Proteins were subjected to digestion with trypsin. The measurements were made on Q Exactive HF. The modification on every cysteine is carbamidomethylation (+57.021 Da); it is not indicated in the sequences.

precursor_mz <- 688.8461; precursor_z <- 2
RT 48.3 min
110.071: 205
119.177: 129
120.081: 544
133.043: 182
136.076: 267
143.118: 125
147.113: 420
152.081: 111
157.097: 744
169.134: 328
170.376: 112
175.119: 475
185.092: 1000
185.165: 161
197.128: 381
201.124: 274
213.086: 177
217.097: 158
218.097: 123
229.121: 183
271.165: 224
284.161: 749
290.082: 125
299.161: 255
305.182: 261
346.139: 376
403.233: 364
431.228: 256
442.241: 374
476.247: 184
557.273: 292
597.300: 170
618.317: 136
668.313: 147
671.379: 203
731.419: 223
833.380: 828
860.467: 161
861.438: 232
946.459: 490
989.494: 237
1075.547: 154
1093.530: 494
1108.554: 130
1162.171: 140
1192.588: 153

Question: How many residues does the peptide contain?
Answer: The peptide has 12 residues.

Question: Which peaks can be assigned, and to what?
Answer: [(185.092, "b2"), (833.380, "y7"), (284.161, "b3"), (157.097, "a2"), (120.081, "imm(F)"), (1093.530, "y9"), (946.459, "y8"), (147.113, "y1"), (197.128, "PV internal"), (442.241, "y4"), (403.233, "a4"), (169.134, "PV-CO internal"), (557.273, "y5"), (305.182, "y3"), (431.228, "b4"), (110.071, "imm(H)"), (1192.588, "y10")]

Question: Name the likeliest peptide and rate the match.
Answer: SPVFLFEDHTGK [confident, 99%]